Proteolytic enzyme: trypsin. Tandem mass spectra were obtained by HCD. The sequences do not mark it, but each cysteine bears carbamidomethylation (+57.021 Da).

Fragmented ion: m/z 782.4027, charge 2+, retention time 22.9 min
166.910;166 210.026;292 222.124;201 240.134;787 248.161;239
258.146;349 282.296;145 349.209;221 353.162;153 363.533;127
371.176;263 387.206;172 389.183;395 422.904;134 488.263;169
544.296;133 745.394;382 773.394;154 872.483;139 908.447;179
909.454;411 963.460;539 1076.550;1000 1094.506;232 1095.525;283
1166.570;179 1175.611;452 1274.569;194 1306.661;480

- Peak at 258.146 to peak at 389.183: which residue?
  The interval measures 131.037 and matches methionine (M), residue mass 131.040.

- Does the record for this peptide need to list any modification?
  None to report.

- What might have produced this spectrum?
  {"EKMVLNEEEITTK": 0.99}

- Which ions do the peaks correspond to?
  - b2-H2O, 240.134
- y2, 248.161
- b2, 258.146
- y3, 349.209
- b3-H2O, 371.176
- b3, 389.183
- prec-H2O++, 773.394
- y8, 963.460
- y9, 1076.550
- y10, 1175.611
- y11, 1306.661

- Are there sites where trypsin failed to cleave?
  Missed cleavage count: 1; located after K2.

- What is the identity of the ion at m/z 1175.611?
  The m/z 1175.611 peak is y10, meaning the last 10 residues (VLNEEEITTK), charge 1+.

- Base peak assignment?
  The peak at m/z 1076.550 comes from y9, that is, the last 9 residues (LNEEEITTK), charge 1+.

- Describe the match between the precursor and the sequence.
  We calculate m/z 782.4004, so the error is +3.0 ppm.